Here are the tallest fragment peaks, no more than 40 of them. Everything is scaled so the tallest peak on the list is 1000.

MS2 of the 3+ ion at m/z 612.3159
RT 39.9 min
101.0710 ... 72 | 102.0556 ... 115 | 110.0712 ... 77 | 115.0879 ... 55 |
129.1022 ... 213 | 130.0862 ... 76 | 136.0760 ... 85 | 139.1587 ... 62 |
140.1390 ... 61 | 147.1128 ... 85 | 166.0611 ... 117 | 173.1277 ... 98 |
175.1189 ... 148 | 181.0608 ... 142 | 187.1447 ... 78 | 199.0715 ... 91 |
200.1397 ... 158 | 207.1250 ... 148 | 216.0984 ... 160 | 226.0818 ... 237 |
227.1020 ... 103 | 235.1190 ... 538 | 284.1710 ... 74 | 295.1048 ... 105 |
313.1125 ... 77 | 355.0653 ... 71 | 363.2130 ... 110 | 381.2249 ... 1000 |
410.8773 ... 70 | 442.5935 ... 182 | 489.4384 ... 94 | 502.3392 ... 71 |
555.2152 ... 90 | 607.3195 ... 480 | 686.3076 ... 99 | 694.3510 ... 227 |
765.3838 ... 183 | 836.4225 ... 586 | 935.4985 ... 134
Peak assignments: 147.1128 y1 +K, 284.1710 y2 +H, 381.2249 y3 +P, 607.3195 y5 +PE, 694.3510 y6 +S, 765.3838 y7 +A, 836.4225 y8 +A, 935.4985 y9 +V, 686.3076 b6, 129.1022 y1-H2O, 130.0862 y1-NH3, 363.2130 y3-H2O, 226.0818 b2-H2O, 313.1125 b3-H2O, 555.2152 b5-H2O, 102.0556 a1, 216.0984 a2, 207.1250 internal PH-CO, 227.1020 internal PE, 235.1190 internal PH, 101.0710 imm Q, 110.0712 imm H
Putative peptide: ENSQNILTVAASPEPHK (firm)
PTMs: none | Calculated mass: 1833.9221 Da | Error: +2.1 ppm | Intensity explained: 74% | From protein: Lipoprotein (HMPREF9195_02372, A0AA87NN64)

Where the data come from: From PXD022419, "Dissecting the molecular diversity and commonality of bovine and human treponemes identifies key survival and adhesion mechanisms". Sample details: material: cell pellet. Peptides were produced with trypsin as the protease. Acquisition instrument: Q Exactive.